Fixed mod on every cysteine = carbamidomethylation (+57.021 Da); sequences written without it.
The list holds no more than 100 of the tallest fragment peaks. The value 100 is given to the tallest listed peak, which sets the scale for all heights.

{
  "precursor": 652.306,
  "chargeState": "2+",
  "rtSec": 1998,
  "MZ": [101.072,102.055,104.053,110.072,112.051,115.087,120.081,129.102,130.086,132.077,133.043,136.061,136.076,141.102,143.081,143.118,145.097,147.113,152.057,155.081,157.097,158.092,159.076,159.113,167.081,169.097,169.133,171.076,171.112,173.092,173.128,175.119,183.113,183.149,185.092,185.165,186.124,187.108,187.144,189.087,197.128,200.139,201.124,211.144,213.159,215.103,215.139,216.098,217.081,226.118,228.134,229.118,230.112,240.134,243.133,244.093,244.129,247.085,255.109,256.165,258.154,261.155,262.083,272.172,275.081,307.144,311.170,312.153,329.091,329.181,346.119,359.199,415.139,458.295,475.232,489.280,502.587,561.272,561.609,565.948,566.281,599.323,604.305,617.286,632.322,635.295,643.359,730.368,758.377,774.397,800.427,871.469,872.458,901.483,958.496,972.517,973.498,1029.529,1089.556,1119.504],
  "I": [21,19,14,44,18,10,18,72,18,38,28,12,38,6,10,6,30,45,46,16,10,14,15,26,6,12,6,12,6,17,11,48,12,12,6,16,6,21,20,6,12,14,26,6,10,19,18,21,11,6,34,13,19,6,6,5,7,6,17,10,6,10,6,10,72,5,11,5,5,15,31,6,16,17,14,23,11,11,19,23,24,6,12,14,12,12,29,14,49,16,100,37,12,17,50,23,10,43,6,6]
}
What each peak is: y1 +R (175.119), y5 (489.280), y6 +D (604.305), y8 +PV (800.427), y9 +A (871.469), y10 +S (958.496), y11 +A (1029.529), b2 +NC (275.081), b3 +A (346.119), y1-NH3 (158.092), b3-NH3 (329.091), b4-H2O (415.139), a2 (247.085), ASA internal (230.112), PVD internal (312.153), imm C(cam) (133.043)
Candidates, best first:
#1 NCASAPVDGSGLR | 99%
Modified residues: only the fixed ones | Protein's organism: Giardia intestinalis | Observed mass: 1302.597 Da | Termini: one end was not made by the enzyme | Residues the ladder does not order: N1-C2, P6-V7, G9-L12

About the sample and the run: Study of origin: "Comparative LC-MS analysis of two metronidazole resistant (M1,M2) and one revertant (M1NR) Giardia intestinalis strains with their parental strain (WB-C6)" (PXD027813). Sample source (organism): Giardia lamblia ATCC 50803. Experimental condition: material: trophozoite cells; medium: TYI-S-33; strain: WB-C6; genotype: parental, metronidazole sensitive. Proteins were digested with trypsin. How were the spectra acquired? On Q Exactive Plus, using HCD.